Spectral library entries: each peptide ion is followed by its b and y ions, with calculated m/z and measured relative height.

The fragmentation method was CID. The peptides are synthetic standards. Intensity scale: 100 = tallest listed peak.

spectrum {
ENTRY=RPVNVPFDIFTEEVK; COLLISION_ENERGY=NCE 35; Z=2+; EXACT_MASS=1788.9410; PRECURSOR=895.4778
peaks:
925.489: 100 b8
865.467: 73 y7
1544.774: 50 b13
1038.573: 45 b9
1185.641: 39 b10
566.341: 32 b5
1415.732: 28 b12
1643.843: 26 b14
772.891: 23 b13++
1224.615: 19 y10
643.848: 18 b11++
752.383: 17 y6
1286.689: 15 b11
810.462: 14 b7
605.314: 13 y5
822.425: 13 b14++
519.790: 11 b9++
1127.562: 9 y9
593.324: 8 b10++
504.266: 6 y4
1633.847: 6 y14
980.494: 6 y8
467.272: 6 b4
375.224: 6 y3
708.370: 6 b12++
463.248: 5 b8++
662.345: 4 y11++
1323.683: 4 y11
1437.726: 3 y12
768.901: 3 y13++
663.394: 3 b6
719.367: 3 y12++
1536.794: 2 y13
817.427: 2 y14++
564.285: 1 y9++
353.230: 1 b3
405.735: 1 b7++
433.237: 1 y7++
254.161: 1 b2
}

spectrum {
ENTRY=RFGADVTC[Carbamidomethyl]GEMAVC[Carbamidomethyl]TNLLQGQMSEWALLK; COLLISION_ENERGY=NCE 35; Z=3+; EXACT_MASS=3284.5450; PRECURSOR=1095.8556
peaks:
1062.487: 100 b19++
1162.593: 85 y10
998.458: 73 b18++
1290.651: 71 y11
846.472: 50 y7
977.512: 49 y8
1403.735: 44 y12
1457.143: 43 b26++
1394.619: 42 b13
996.008: 40 y17++
1421.624: 37 b25++
866.459: 31 y15++
1328.585: 28 b24++
1031.527: 26 y18++
941.916: 25 b17++
1320.618: 23 y23++
648.279: 22 b12++
1295.551: 22 b12
630.397: 21 y5
1220.547: 21 b22++
964.431: 20 b9
1554.650: 20 b14
946.474: 19 y16++
1516.819: 16 y13
697.813: 15 b13++
1155.027: 15 b21++
1224.514: 14 b11
1105.571: 14 y9
547.240: 14 b10++
547.262: 14 b5
885.374: 13 b16++
759.440: 13 y6
1161.568: 12 y20++
1463.184: 12 y26++
1370.152: 11 y24++
1513.685: 10 b27++
1491.695: 10 y27++
646.331: 10 b6
777.829: 8 b14++
1630.862: 8 y14
747.378: 8 b7
828.352: 8 b15++
444.318: 8 y4
553.289: 7 y9++
907.409: 7 b8
373.281: 7 y3
1731.910: 7 y15
1190.079: 7 y21++
1655.698: 6 b15
454.208: 6 b8++
702.371: 6 y12++
1891.940: 5 y16
361.198: 4 b3
612.760: 4 b11++
489.260: 3 y8++
423.740: 2 y7++
1090.998: 2 b20++
1995.909: 2 b18
432.235: 1 b4
380.224: 1 y6++
374.193: 1 b7++
1882.824: 1 b17
304.177: 1 b2
1991.009: 1 y17
}

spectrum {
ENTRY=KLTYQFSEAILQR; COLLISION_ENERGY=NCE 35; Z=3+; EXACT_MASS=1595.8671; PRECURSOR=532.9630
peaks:
416.262: 100 y3
591.314: 65 b10++
647.856: 49 b11++
303.178: 41 y2
600.383: 28 y5
499.253: 28 b8++
711.885: 25 b12++
1068.536: 16 b9
434.732: 15 b7++
175.119: 13 y1
529.346: 12 y4
634.356: 12 b5
506.297: 11 b4
729.425: 10 y6
781.424: 10 b6
482.267: 9 y8++
391.216: 8 b6++
816.457: 8 y7
997.499: 6 b8
408.732: 6 y7++
265.176: 6 y4++
300.695: 6 y5++
242.186: 5 b2
868.456: 5 b7
734.893: 5 y12++
678.351: 5 y11++
343.234: 5 b3
546.296: 3 y9++
1181.620: 3 b10
317.682: 2 b5++
627.828: 2 y10++
365.216: 2 y6++
963.526: 2 y8
534.772: 1 b9++
172.121: 1 b3++
152.092: 1 y2++
1294.704: 1 b11
}

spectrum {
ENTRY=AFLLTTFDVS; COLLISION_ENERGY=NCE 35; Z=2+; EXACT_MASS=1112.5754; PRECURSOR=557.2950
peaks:
669.309: 100 y6
546.329: 90 b5
1008.540: 80 b9
568.261: 76 y5
445.281: 71 b4
467.214: 47 y4
647.376: 40 b6
909.472: 27 b8
794.445: 22 b7
332.197: 21 b3
782.393: 16 y7
895.477: 12 y8
320.145: 8 y3
219.113: 6 b2
205.118: 3 y2
1042.546: 1 y9
}

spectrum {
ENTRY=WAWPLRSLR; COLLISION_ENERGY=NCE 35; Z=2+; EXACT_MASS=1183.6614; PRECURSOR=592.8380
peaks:
464.280: 100 y7++
1010.557: 92 b8
741.473: 68 y6
371.240: 58 y6++
258.124: 42 b2
499.798: 39 y8++
444.203: 30 b3
375.235: 26 y3
175.119: 23 y1
531.336: 19 y4
810.441: 19 b6
897.473: 15 b7
927.552: 14 y7
541.256: 12 b4
288.203: 9 y2
644.420: 8 y5
505.782: 7 b8++
449.240: 5 b7++
654.340: 4 b5
998.589: 4 y8
266.172: 4 y4++
}

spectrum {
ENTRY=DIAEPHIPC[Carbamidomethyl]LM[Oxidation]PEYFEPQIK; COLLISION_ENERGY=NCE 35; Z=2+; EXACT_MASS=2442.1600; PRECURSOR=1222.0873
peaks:
1667.781: 100 y13
1007.992: 57 y16++
776.394: 46 b7
663.310: 18 b6
1150.578: 18 y9
485.308: 14 y4
1958.866: 12 b16
1164.574: 8 y19++
1293.597: 8 b11
1149.035: 6 b19++
1780.865: 6 y14
1108.032: 5 y18++
890.936: 5 y14++
924.483: 5 y7
1297.613: 4 y10
1146.561: 3 b10
1519.692: 3 b13
1829.824: 3 b15
1682.755: 3 b14
761.419: 2 y6
1072.513: 2 y17++
1092.492: 2 b18++
647.302: 2 b11++
614.351: 2 y5
834.394: 2 y13++
1033.477: 1 b9
979.937: 1 b16++
959.466: 1 y15++
1570.728: 1 y12
1410.697: 1 y11
760.350: 1 b13++
429.198: 1 b4
1917.924: 1 y15
873.446: 1 b8
1053.525: 1 y8
1028.463: 1 b17++
526.251: 1 b5
1390.649: 1 b12
915.415: 1 b15++
388.255: 1 y3
785.868: 1 y12++
573.784: 1 b10++
649.310: 1 y10++
}

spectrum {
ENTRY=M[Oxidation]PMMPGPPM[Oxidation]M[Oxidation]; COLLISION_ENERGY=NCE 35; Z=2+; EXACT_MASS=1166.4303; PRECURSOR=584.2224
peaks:
1002.392: 100 b9
855.356: 61 b8
410.141: 50 y3
313.089: 42 y2
376.136: 40 b3
1020.402: 20 y9
166.053: 19 y1
792.309: 16 y7
564.216: 16 y5
507.176: 13 b4
507.194: 13 y4
245.095: 7 b2
661.251: 3 b6
661.268: 3 y6
604.229: 2 b5
923.349: 1 y8
758.303: 1 b7
}

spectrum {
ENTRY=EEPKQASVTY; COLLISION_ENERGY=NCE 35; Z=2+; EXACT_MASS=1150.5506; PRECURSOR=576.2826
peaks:
283.129: 100 y2
447.240: 89 y8++
893.473: 50 y8
485.746: 39 b9++
869.436: 35 b8
182.081: 23 y1
469.229: 16 y4
259.092: 15 b2
970.484: 10 b9
612.299: 7 b5
683.336: 7 b6
382.197: 6 y3
540.266: 5 y5
668.325: 4 y6
770.368: 4 b7
435.222: 3 b8++
796.420: 2 y7
484.240: 1 b4
398.714: 1 y7++
1022.515: 1 y9
306.653: 1 b5++
}